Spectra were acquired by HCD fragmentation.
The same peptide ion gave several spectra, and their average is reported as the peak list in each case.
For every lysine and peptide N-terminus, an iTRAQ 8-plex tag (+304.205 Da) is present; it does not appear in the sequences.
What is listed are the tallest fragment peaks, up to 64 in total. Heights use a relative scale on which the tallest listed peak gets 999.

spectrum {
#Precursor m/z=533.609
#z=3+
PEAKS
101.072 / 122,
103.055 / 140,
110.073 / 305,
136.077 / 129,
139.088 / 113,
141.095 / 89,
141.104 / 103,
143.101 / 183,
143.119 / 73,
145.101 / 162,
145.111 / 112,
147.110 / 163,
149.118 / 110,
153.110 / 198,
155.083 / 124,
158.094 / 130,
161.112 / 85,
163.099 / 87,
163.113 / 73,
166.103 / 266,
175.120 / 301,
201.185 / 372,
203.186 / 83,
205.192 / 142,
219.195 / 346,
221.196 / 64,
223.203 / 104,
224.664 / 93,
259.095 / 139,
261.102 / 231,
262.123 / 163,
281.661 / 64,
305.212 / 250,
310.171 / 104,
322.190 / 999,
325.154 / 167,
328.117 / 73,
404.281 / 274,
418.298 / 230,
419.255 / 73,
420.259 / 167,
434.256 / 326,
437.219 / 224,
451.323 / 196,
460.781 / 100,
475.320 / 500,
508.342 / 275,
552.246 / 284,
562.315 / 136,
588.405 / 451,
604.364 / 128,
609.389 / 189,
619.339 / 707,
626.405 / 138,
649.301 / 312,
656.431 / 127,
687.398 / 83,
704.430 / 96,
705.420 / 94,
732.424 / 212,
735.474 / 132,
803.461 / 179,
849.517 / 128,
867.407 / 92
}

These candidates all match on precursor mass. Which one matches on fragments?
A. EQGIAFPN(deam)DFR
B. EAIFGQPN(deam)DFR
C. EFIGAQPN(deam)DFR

Answer: A
Matched b and y ions stand at 12 for A, 7 for B and 7 for C.

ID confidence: very high
Peak identities: 101.072 imm Q; 158.094 y(1)-NH3; 175.120 y(1); 305.212 tag ion; 322.190 y(2); 325.154 y(5)^2+; 328.117 int(PN(deam)D); 434.256 b(1); 437.219 y(3); 552.246 y(4); 562.315 b(2); 619.339 b(3); 649.301 y(5); 704.430 a(4); 732.424 b(4); 803.461 b(5); 867.407 y(7)